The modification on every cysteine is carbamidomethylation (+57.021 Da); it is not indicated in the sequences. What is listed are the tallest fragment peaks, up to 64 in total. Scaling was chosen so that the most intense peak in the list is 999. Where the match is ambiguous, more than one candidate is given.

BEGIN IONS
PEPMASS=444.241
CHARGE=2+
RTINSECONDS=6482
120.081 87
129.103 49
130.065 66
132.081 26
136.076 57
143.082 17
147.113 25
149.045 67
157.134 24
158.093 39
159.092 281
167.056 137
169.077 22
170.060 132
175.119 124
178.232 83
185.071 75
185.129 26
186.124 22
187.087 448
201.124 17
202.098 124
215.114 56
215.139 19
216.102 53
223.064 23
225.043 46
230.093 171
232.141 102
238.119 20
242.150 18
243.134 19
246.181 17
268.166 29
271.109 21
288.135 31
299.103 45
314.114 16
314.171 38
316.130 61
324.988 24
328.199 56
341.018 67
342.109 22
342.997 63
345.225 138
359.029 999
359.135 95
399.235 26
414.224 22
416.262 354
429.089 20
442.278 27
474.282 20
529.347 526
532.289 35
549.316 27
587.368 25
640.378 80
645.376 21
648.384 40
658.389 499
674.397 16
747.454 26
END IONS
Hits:
1) [Carbamyl]-WELALGR [probable]
Explained intensity: 47%
Bonds covered: 6 of 6
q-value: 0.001
From protein: Apolipoprotein E (APOE, P02649)
Taxon: Homo sapiens
Neutral mass: 886.467 Da
Peak annotations:
* 529.35 = y5
* 658.39 = y6
* 416.26 = y4
* 159.09 = W immonium
* 230.09 = b1
* 345.23 = y3
* 202.10 = a1
* 175.12 = y1
* 232.14 = y2
* 359.14 = b2
* 640.38 = y6-18
* 328.20 = y3-17
* 215.11 = y2-17
* 158.09 = y1-17
* 314.17 = internal ELA
* 185.13 = internal LA
* 399.24 = y4-17
* 157.13 = internal LA-28
* 243.13 = internal EL
* 215.14 = internal EL-28
* 242.15 = internal ALG

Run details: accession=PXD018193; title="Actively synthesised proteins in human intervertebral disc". organism=Homo sapiens. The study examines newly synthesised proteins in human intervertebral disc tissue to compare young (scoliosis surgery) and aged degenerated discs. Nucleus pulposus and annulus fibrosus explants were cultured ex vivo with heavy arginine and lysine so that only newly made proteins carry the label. The protease used was trypsin. Spectra were recorded on Orbitrap Fusion Lumos using HCD fragmentation.